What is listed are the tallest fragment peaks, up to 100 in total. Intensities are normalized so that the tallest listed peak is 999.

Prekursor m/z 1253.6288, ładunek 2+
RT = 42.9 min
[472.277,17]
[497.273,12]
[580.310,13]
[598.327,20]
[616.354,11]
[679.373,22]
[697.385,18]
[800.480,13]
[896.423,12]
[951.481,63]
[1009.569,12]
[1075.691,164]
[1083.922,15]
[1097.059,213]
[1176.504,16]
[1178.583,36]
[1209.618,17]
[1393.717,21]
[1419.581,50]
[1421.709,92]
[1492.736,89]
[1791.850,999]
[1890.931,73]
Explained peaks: 598.327 [b7-H2O], 697.385 [b8-H2O], 800.480 [y7], 896.423 [y16(2+)], 1209.618 [y10], 1421.709 [y12], 1492.736 [y13], 1791.850 [y16], 1890.931 [y17]
Assignment: GTGIVTSVPSDAPDDYMALQDLIK
Posterior probability: 90%
Modifications: none | Theoretical neutral mass: 2505.2309 Da | Precursor mass error: +4.9 ppm | Share of listed intensity explained: 67% | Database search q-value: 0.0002 | Stretches of unproven order: G1-S7, P9-D11, P13-D14, D15-M17, A18-K24

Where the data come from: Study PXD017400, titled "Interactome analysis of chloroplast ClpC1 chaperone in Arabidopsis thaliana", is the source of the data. Sample: Arabidopsis thaliana. The sample: material: rosette leaf, StrepTactin affinity eluate. Proteolytic enzyme: trypsin. MS instrument: Q Exactive.